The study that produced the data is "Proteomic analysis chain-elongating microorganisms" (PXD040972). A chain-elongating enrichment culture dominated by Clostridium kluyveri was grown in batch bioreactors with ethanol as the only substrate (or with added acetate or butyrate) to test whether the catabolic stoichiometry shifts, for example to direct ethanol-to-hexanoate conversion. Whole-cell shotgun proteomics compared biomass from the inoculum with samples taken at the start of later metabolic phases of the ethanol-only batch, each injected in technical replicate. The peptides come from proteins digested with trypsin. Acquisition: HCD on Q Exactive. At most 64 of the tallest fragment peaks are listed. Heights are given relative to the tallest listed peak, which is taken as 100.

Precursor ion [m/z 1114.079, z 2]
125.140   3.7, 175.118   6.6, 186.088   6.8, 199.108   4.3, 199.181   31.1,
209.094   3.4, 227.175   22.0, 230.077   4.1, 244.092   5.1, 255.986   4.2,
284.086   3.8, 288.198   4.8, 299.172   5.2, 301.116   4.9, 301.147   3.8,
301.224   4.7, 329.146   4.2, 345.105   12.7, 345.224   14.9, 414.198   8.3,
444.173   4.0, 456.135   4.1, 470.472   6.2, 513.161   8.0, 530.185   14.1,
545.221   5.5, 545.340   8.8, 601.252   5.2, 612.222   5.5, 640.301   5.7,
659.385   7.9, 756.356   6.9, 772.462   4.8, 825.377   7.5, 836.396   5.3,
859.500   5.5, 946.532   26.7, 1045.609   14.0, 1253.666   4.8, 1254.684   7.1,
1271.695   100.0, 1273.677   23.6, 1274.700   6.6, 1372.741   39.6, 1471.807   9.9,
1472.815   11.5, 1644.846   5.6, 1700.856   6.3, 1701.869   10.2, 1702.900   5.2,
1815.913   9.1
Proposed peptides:
1) IIGQDGGDVTPEVSSINTVGLR (99%)
Modifications: none; Molecular formula: C94H159N27O35; Monoisotopic mass: 2226.1492 Da; Explained intensity: 69%; Precursor neutral mass: 2226.143 Da
Peak identities: 1271.695 -> y12, 1372.741 -> y13, 199.181 -> a2, 946.532 -> y9, 227.175 -> b2, 345.224 -> y3, 1045.609 -> y10, 345.105 -> int DGGD, 1472.815 -> y14+i, 1471.807 -> y14, 1815.913 -> y18, 545.340 -> y5, 414.198 -> int IGQD, 659.385 -> y6, 756.356 -> b8, 186.088 -> int GQ, 175.118 -> y1, 859.500 -> y8, 299.172 -> int IGQ, 244.092 -> int QD, 301.116 -> int GQD, 772.462 -> y7, 199.108 -> int TP, 329.146 -> int GGDV, 230.077 -> int DGG